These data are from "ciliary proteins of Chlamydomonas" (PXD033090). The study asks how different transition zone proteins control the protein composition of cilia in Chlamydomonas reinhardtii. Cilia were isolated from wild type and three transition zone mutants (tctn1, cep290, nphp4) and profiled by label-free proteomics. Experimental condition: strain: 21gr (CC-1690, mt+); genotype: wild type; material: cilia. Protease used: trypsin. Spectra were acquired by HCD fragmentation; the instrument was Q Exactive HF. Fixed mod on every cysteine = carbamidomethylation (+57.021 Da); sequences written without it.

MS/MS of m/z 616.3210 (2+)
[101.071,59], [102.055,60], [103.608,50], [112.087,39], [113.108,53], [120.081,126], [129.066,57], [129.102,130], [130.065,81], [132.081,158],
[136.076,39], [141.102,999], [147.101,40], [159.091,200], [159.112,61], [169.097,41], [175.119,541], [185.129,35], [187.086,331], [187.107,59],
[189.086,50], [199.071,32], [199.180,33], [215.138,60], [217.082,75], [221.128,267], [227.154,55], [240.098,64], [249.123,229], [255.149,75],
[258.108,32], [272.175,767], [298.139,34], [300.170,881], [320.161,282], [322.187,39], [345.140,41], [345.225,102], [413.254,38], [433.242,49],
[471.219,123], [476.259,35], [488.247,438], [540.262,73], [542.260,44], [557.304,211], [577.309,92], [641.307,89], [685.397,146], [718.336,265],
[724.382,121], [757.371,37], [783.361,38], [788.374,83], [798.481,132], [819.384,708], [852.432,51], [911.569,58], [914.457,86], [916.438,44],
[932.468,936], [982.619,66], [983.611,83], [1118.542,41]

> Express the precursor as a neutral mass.
Evaluating 2 × (m/z − 1.00728) gives 1230.627 Da.

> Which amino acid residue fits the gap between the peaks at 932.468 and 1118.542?
Gap 186.074: tryptophan (W), residue mass 186.079.

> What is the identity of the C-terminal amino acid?
It is arginine (R).

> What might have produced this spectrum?
LWLTTEPTDR [almost certain, 99%]

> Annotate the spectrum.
{"y1": 175.119, "y4": 488.247, "y6": 718.336, "y7": 819.384, "y8": 932.468, "y9": 1118.542, "b2": 300.170, "b3": 413.254, "y4-NH3": 471.219, "y8-H2O": 914.457, "a2": 272.175, "int(TD-CO)": 189.086, "int(TD-H2O)": 199.071, "int(LT)": 215.138, "int(TD)": 217.082, "imm(E)": 102.055, "imm(R-NH3)": 112.087, "imm(W)": 159.091}
Probable second peptide in the scan: TFALIKPDAVR, 2+, precursor 615.87. Ions: b2 249.123, b3 320.161, y3 345.225, b4 433.242, y5 557.304, y6 685.397, y7 798.481, y8 911.569